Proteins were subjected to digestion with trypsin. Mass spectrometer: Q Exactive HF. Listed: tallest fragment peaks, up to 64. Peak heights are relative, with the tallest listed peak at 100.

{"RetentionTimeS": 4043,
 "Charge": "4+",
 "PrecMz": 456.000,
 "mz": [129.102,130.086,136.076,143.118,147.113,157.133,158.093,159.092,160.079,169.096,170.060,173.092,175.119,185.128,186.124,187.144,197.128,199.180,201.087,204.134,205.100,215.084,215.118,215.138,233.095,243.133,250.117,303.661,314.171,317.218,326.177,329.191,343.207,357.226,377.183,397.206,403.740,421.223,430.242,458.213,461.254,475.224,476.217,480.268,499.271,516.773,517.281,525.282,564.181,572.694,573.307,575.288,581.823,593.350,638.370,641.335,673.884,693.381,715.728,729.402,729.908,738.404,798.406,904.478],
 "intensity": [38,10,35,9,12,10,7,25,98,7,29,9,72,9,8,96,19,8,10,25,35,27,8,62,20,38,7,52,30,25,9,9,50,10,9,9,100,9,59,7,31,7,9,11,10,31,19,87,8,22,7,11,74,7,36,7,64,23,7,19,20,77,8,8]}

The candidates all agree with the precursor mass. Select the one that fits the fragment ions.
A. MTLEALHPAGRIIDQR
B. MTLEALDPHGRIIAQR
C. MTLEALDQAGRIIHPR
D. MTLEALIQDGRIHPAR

Answer: D
How many b and y ions match? 7 for A, 7 for B, 8 for C and 13 for D.

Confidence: almost certain, 99%
Fragment ions: internal AL-CO (157.133) | y1-NH3 (158.093) | internal PA (169.096) | internal EA-CO (173.092) | y1 (175.119) | internal AL (185.128) | internal TL-CO (187.144) | internal TL-H2O (197.128) | internal EA (201.087) | a2 (205.100) | b2-H2O (215.084) | internal TL (215.138) | b2 (233.095) | internal LE (243.133) | internal LEA (314.171) | y3-NH3 (326.177) | y3 (343.207) | y7++ (403.740) | y8++ (461.254) | b4 (475.224) | y4 (480.268) | y9-NH3++ (516.773) | y9++ (525.282) | y10-NH3++ (573.307) | y10++ (581.823) | y5 (593.350) | y11++ (638.370) | b6-H2O (641.335) | y12++ (673.884) | y13-H2O++ (729.402) | y13-H2O++ isotope (729.908) | y13++ (738.404) | y8-NH3 (904.478)